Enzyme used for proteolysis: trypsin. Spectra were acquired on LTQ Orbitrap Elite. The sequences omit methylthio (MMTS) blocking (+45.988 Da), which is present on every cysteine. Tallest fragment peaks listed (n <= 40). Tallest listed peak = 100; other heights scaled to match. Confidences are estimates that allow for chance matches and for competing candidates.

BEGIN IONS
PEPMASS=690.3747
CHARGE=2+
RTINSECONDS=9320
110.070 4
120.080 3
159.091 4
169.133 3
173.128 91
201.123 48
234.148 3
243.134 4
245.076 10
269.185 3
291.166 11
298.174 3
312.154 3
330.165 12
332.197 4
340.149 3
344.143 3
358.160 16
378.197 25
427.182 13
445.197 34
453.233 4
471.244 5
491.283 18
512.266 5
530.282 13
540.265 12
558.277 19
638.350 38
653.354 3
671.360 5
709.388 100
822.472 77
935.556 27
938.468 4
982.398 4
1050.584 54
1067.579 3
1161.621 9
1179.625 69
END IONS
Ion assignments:
ion	m/z
y2+ +SK	234.148
y3+ +G	291.166
y4+ +S	378.197
y5+ +L	491.283
y6+ +F	638.350
y7+ +A	709.388
y8+ +I	822.472
y9+ +L	935.556
y10+ +D	1050.584
y11+ +E	1179.625
b2+ +SL	201.123
b3+ +E	330.165
b4+ +D	445.197
b5+ +L	558.277
b6+ +I	671.360
y11-H2O+	1161.621
b3-H2O+	312.154
b4-H2O+	427.182
b5-H2O+	540.265
b6-H2O+	653.354
a2+	173.128
a5+	530.282
int(LE)	243.134
int(ED)	245.076
int(IAF)	332.197
int(LED-H2O)	340.149
int(LED)	358.160
int(LEDL)	471.244
immonium F	120.080
Leading candidate: SLEDLIAFLSGSK (confident)
Modified residues: none; Molecular formula: C62H102N14O21; Precursor error: +0.3 ppm; Cleavages seen: 10 of 12; Measured neutral mass: 1378.735 Da